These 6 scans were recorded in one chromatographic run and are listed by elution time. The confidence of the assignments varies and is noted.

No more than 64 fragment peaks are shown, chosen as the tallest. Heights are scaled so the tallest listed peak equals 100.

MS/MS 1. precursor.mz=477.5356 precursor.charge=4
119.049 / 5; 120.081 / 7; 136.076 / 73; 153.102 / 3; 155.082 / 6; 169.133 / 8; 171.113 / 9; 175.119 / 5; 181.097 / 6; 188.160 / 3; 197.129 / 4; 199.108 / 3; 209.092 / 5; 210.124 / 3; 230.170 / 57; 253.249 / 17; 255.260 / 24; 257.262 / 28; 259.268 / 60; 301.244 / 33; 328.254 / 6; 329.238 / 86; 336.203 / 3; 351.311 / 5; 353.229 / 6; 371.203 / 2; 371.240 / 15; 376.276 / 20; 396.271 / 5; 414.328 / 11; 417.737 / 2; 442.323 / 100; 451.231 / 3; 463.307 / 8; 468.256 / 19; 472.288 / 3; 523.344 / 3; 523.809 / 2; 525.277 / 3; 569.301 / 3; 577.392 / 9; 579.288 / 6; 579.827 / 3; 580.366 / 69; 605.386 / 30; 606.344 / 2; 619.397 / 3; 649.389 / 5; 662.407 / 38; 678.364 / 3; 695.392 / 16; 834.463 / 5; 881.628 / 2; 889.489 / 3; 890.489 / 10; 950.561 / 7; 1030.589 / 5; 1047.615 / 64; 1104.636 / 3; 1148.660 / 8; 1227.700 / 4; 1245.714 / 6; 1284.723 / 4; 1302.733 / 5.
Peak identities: 376.276 [y1 +K(+229.16)], 523.344 [y2 +F], 580.366 [y3 +G], 695.392 [y4 +D], 950.561 [y6 +VR], 1047.615 [y7 +P], 1148.660 [y8 +T], 1245.714 [y9 +P], 1302.733 [y10 +G], 329.238 [b1 +(+229.16)-V], 442.323 [b2 +L], 605.386 [b3 +Y], 662.407 [b4 +G], 678.364 [y4-NH3], 834.463 [y5-NH3], 417.737 [y5-NH3 2+], 1030.589 [y7-NH3], 1227.700 [y9-H2O], 1284.723 [y10-H2O], 301.244 [a1], 414.328 [a2], 577.392 [a3], 155.082 [int. GP], 169.133 [int. PV-CO], 171.113 [int. PT-CO], 181.097 [int. PT-H2O], 197.129 [int. PV], 199.108 [int. PT], 353.229 [int. PVR], 371.203 [int. VRD], 468.256 [int. PVRD], 525.277 [int. PVRDG], 120.081 [F immonium], 136.076 [Y immonium], 230.170 [tag ion]
Rank 1: (+229.16)-VLYGPTPVRDGFK(+229.16) (secure)
Theoretical neutral mass: 1906.1082 Da | Mass error: +2.7 ppm | Measured neutral mass: 1906.113 Da

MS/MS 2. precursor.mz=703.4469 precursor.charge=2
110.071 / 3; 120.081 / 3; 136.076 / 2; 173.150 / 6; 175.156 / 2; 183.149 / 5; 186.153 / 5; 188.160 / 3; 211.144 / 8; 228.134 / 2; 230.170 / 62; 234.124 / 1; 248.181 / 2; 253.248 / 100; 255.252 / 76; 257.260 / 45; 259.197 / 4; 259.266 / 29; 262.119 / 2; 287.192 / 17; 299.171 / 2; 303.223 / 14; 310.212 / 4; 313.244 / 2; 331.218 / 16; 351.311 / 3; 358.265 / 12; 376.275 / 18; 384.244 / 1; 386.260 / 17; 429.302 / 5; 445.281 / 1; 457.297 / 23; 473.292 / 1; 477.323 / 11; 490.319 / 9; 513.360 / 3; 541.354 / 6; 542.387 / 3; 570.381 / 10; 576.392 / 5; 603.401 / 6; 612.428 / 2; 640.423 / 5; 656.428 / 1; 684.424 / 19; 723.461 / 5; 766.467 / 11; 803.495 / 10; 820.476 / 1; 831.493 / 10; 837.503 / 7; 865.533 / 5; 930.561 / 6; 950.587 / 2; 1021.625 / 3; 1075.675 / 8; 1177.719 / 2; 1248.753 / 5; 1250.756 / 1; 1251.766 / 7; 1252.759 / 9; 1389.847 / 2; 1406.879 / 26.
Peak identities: 376.275 [y1 +K(+229.16)], 490.319 [y2 +N], 603.401 [y3 +L], 766.467 [y4 +Y], 865.533 [y5 +V], 1075.675 [y7 +PL], 331.218 [b1 +(+229.16)-T], 541.354 [b3 +PL], 640.423 [b4 +V], 358.265 [y1-H2O], 473.292 [y2-NH3], 303.223 [a1], 513.360 [a3], 612.428 [a4], 136.076 [Y immonium], 230.170 [tag ion]
Rank 1: (+229.16)-TPLVYLNK(+229.16) (secure)
Theoretical neutral mass: 1404.8746 Da | Mass error: +3.3 ppm | Measured neutral mass: 1404.879 Da
Probable co-eluting peptide: (+229.16)-GVAINFVTK(+229.16) (2+), giving 386.260 [b2], 457.297 [b3], 477.323 [y2], 570.381 [b4], 576.392 [y3], 684.424 [b5], 723.461 [y4], 831.493 [b6], 837.503 [y5], 930.561 [b7], 950.587 [y6], 1021.625 [y7]

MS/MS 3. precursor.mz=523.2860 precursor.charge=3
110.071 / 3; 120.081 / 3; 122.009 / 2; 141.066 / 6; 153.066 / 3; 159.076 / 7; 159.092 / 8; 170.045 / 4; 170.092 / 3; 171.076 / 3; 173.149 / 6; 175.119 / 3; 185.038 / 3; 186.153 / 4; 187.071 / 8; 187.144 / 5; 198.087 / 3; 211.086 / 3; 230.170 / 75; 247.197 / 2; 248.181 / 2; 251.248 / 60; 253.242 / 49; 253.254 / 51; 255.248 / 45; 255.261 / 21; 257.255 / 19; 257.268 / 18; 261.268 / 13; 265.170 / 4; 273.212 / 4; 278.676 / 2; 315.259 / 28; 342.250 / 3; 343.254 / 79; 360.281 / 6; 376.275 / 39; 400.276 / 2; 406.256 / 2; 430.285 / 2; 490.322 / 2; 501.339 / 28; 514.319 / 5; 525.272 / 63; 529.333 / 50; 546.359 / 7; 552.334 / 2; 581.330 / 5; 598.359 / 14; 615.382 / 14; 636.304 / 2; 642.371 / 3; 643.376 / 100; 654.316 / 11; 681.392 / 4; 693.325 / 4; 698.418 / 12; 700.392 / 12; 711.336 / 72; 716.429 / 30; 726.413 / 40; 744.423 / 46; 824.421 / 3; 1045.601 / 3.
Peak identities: 376.275 [y1 +K[+229.1629]], 525.272 [y2 +C[+45.9877]], 654.316 [y3 +E], 711.336 [y4 +G], 824.421 [y5 +L], 343.254 [b1 +[+229.1629]-L], 529.333 [b2 +W], 643.376 [b3 +N], 744.423 [b4 +T], 636.304 [y3-H2O], 693.325 [y4-H2O], 726.413 [b4-H2O], 315.259 [a1], 501.339 [a2], 615.382 [a3], 716.429 [a4], 159.076 [int. GE-CO], 187.071 [int. GE], 159.092 [W immonium], 230.170 [tag ion]
Rank 1: [+229.1629]-LWNTLGEC[+45.9877]K[+229.1629] (probable)
Organism: Pisum sativum | Measured neutral mass: 1566.836 Da

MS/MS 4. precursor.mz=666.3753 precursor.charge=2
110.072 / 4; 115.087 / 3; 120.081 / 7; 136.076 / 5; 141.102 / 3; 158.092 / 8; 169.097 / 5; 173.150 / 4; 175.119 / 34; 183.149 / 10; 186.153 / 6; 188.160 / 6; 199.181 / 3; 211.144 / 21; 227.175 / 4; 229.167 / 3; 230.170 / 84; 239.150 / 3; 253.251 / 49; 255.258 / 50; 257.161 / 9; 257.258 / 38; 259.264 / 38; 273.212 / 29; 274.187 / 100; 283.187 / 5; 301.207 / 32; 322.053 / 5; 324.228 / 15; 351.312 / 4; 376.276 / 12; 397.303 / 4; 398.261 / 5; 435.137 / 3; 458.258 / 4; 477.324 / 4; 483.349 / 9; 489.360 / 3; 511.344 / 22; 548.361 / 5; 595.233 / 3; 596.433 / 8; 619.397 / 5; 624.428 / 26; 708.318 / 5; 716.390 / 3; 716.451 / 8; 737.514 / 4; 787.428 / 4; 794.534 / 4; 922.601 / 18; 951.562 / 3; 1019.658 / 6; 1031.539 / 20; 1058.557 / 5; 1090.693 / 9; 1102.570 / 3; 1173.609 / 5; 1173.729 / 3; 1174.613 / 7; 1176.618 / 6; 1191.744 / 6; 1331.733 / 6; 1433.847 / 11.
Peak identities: 175.119 [y1 +R], 274.187 [y2 +V], 595.233 [y5 +GC[+45.9877]D], 708.318 [y6 +L], 1031.539 [y9 +PLL], 301.207 [b1 +[+229.1629]-A], 398.261 [b2 +P], 511.344 [b3 +L], 624.428 [b4 +L], 737.514 [b5 +L], 794.534 [b6 +G], 1058.557 [b8 +C[+45.9877]D], 158.092 [y1-NH3], 257.161 [y2-NH3], 273.212 [a1], 483.349 [a3], 596.433 [a4], 1331.733 [precursor], 322.053 [int. GC[+45.9877]D], 324.228 [int. PLL], 435.137 [int. LGC[+45.9877]D], 230.170 [tag ion]
Rank 1: [+229.1629]-APLLLGC[+45.9877]DVR (uncertain); or [+229.1629]-APLLIGC[+45.9877]DVR (outside chance)
Leucine and isoleucine cannot be told apart here.
Measured neutral mass: 1330.736 Da
Probable co-eluting peptide: (+229.16)-RIPVINPATQNIIGDIPAATK(+229.16) (4+), giving 376.276 [y1], 477.324 [y2], 548.361 [y3], 619.397 [y4], 716.451 [y5], 922.601 [b6], 1019.658 [b7], 1090.693 [b8], 1191.744 [b9], 1433.847 [b11]

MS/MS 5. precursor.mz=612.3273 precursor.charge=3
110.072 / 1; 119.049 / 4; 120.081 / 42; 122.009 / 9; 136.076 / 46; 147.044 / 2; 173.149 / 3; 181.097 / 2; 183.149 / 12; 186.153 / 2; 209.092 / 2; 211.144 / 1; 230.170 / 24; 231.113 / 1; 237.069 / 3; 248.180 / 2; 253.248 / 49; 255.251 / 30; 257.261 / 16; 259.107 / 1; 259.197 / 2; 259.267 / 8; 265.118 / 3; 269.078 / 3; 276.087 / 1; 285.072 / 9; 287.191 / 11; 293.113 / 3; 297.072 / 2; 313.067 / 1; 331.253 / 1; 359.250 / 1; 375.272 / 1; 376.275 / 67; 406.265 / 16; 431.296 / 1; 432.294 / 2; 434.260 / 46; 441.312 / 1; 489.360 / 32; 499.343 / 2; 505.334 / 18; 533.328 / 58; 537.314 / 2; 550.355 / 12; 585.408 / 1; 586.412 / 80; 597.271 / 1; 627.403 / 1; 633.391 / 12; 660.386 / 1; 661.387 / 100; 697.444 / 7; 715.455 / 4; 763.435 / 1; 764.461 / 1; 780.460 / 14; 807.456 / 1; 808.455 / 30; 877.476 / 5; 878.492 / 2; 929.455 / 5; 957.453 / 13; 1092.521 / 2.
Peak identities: 376.275 [y1 +K[+229.1629]], 489.360 [y2 +I], 586.412 [y3 +P], 715.455 [y4 +E], 287.191 [b1 +[+229.1629]-G], 434.260 [b2 +F], 533.328 [b3 +V], 661.387 [b4 +Q], 808.455 [b5 +F], 957.453 [b6 +C[+45.9877]], 359.250 [y1-NH3], 697.444 [y4-H2O], 259.197 [a1], 406.265 [a2], 505.334 [a3], 633.391 [a4], 780.460 [a5], 929.455 [a6], 183.149 [int. PI-CO], 211.144 [int. PI], 265.118 [int. YE-CO], 269.078 [int. FC[+45.9877]-CO], 285.072 [int. C[+45.9877]Y-CO], 293.113 [int. YE], 297.072 [int. FC[+45.9877]], 313.067 [int. C[+45.9877]Y], 120.081 [F immonium], 136.076 [Y immonium], 230.170 [tag ion]
Rank 1: [+229.1629]-GFVQFC[+45.9877]YEPIK[+229.1629] (probable)
Measured neutral mass: 1833.960 Da

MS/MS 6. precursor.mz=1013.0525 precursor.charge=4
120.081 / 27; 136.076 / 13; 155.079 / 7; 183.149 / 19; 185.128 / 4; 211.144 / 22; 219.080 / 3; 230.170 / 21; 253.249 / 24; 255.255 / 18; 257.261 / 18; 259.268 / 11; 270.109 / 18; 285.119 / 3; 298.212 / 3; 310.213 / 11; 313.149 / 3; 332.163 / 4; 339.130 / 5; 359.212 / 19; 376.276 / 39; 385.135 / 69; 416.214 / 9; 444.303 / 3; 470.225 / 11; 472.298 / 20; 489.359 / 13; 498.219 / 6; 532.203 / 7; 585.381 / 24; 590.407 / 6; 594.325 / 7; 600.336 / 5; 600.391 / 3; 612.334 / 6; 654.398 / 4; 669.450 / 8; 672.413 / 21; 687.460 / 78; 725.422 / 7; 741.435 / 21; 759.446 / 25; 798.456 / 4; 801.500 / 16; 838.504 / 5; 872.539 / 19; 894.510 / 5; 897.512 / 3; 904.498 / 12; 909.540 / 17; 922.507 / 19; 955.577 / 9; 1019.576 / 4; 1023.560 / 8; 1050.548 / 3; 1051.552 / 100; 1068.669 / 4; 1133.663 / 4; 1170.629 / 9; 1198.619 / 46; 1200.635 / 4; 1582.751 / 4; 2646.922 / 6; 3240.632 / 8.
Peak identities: 376.276 [y1 +K(+229.16)], 489.359 [y2 +L], 590.407 [y3 +T], 687.460 [y4 +P], 801.500 [y5 +N], 872.539 [y6 +A], 1019.576 [y7 +M(+15.99)], 359.212 [b1 +(+229.16)-E], 472.298 [b2 +L], 585.381 [b3 +L], 672.413 [b4 +S], 759.446 [b5 +S], 922.507 [b6 +Y], 1051.552 [b7 +E], 1198.619 [b8 +F], 1582.751 [b12], 669.450 [y4-H2O], 955.577 [y7-CH4SO], 654.398 [b4-H2O], 741.435 [b5-H2O], 904.498 [b6-H2O], 444.303 [a2], 894.510 [a6], 1023.560 [a7], 1170.629 [a8], 183.149 [int. IP-CO], 185.128 [int. AL], 211.144 [int. IP], 219.080 [int. M(+15.99)A], 270.109 [int. PGD], 298.212 [int. ALL], 310.213 [int. PIV], 313.149 [int. NPT], 332.163 [int. ALM(+15.99)], 385.135 [int. PGDD], 498.219 [int. PGDDI], 120.081 [F immonium], 136.076 [Y immonium], 230.170 [tag ion]
Rank 1: (+229.16)-ELLSSYEFPGDDIPIVSGSALLALEALM(+15.99)ANPTLK(+229.16) (probable)
Theoretical neutral mass: 4048.1736 Da | Mass error: +1.8 ppm | Measured neutral mass: 4048.181 Da

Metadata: The sample originates from Lathyrus oleraceus subsp. oleraceus. The sample: material: seed protein isolate. Digestion was done with trypsin. Measured on Q Exactive.